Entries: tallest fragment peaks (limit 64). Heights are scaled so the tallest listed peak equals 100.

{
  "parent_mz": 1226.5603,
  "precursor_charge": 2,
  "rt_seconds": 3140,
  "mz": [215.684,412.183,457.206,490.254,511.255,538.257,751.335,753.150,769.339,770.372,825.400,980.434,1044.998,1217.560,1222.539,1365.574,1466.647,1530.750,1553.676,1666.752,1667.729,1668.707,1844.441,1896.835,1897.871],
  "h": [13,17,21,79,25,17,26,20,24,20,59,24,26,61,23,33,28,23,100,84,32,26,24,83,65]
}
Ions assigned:
538.257	y4
825.400	y7
1365.574	y13
1466.647	y14
1553.676	y15
1666.752	y16
1896.835	y18
457.206	b5
769.339	b8-NH3
1897.871	b20-NH3
1217.560	precursor-H2O 2+
Peptide: VGGNEVTELSTGSSGHDSSLFEDK (confidence 90%)
Modifications: none
Calculated mass: 2451.1038 Da
Precursor mass error: +0.9 ppm
Cleavages seen: 8 of 23
Source protein: Bromodomain-containing protein 7 (BRD7, Q9NPI1)
Protein positions: 29-52
Species: Homo sapiens
Neutral mass: 2451.106 Da
Order not shown by the fragments: V1-E5, T7-E8, G12-D17, S18-L20, F21-K24

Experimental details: The sample analysed here came from Homo sapiens. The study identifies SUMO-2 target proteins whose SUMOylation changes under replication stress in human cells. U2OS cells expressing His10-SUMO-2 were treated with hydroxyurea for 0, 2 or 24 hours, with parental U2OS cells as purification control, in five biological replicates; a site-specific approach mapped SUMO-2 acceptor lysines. Sample details: strain: U2OS; treatment: hydroxyurea; time: 24 h; extract: His10-SUMO-2 conjugate purification (denaturing). Proteins were subjected to digestion with trypsin. The fragmentation method was HCD.